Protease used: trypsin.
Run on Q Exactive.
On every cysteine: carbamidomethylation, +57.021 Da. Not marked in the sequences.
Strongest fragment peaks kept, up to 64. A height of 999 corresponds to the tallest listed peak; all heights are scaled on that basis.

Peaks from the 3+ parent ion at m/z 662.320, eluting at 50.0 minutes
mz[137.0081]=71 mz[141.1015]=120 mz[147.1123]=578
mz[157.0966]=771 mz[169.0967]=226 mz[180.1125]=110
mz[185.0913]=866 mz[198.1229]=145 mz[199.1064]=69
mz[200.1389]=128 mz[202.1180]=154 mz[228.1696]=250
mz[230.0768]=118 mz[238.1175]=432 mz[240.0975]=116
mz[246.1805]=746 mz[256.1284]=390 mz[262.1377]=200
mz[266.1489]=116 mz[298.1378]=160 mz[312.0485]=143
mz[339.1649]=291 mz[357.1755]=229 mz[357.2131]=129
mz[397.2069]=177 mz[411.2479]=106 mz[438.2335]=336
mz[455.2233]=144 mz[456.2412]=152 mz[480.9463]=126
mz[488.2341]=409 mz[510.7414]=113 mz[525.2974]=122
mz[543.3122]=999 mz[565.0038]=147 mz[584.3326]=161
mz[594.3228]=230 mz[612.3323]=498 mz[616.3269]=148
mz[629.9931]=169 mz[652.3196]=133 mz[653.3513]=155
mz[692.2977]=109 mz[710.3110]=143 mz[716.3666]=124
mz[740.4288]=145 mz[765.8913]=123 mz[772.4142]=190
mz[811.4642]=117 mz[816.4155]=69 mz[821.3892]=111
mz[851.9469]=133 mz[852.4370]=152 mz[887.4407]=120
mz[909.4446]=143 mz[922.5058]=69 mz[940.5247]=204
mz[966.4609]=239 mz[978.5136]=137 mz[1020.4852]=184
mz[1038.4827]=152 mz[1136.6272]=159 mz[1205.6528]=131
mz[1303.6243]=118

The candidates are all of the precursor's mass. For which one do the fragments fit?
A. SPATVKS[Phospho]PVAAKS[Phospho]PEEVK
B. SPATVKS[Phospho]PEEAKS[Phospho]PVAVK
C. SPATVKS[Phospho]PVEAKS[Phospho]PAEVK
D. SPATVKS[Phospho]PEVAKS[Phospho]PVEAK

C, that is, SPATVKS[Phospho]PVEAKS[Phospho]PAEVK. Matched b and y ions per candidate: 8 for A, 7 for B, 12 for C and 10 for D.

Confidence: confident, 99%
Fragment assignments: 147.1123 = y1; 246.1805 = y2; 543.3122 = y5; 710.3110 = y6; 909.4446 = y8; 455.2233 = y8(2+); 1038.4827 = y9; 185.0913 = b2; 256.1284 = b3; 357.1755 = b4; 456.2412 = b5; 584.3326 = b6; 228.1696 = y2-18; 357.2131 = y3-18; 525.2974 = y5-18; 612.3323 = y6-98; 692.2977 = y6-18; 740.4288 = y7-98; 811.4642 = y8-98; 510.7414 = y9-18(2+); 1136.6272 = y11-98; 1303.6243 = y12-98; 652.3196 = y12-98(2+); 716.3666 = y13-98(2+); 765.8913 = y14-98(2+); 816.4155 = y15-98(2+); 851.9469 = y16-98(2+); 238.1175 = b3-18; 339.1649 = b4-18; 438.2335 = b5-18; 978.5136 = b10-98; 157.0966 = a2; 141.1015 = int(PA-28); 169.0967 = int(PA); 200.1389 = int(AK); 298.1378 = int(PAE); 397.2069 = int(PVEA)